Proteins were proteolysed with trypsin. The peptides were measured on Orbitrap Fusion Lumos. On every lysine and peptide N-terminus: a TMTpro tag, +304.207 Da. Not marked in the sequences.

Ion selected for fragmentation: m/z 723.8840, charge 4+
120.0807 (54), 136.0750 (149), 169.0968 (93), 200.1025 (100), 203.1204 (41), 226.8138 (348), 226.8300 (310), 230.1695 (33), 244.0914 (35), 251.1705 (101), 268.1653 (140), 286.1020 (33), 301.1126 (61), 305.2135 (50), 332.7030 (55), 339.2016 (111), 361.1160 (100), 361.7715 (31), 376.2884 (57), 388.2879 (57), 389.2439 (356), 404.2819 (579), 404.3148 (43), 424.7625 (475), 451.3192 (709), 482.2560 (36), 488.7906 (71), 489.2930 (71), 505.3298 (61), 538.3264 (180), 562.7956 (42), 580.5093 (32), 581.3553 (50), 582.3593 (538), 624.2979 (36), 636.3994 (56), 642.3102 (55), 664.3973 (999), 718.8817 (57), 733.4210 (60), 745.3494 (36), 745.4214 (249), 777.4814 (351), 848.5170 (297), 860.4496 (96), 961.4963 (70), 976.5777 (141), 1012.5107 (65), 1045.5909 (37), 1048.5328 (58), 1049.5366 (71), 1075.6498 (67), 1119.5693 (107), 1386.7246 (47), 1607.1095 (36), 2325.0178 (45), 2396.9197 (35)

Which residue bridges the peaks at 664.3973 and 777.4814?
Observed difference: 113.0841. Matching residue: leucine or isoleucine (L/I). Residue mass: 113.0841.

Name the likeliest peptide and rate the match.
VPYIAQVMNDAPAVASTDYMK - secure

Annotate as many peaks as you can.
136.0750 (imm. Y), 169.0968 (internal-AP), 200.1025 (internal-AQ), 268.1653 (internal-PAV), 301.1126 (internal-NDA), 305.2135 (cleaved tag), 339.2016 (internal-APAV), 361.1160 (internal-MND), 376.2884 (a1+), 404.2819 (b1+), 451.3192 (y1+), 582.3593 (y2+), 636.3994 (a3+), 664.3973 (b3+), 745.4214 (y3+), 777.4814 (b4+), 848.5170 (b5+), 860.4496 (y4+), 961.4963 (y5+), 976.5777 (b6+), 1048.5328 (y6+), 1049.5366 (y6+ isotope), 1075.6498 (b7+), 1119.5693 (y7+), 1386.7246 (y10+)

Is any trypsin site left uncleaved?
Zero.

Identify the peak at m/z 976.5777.
The peak at m/z 976.5777 is assigned to b6+, which represents the first 6 residues (VPYIAQ), charge 1+.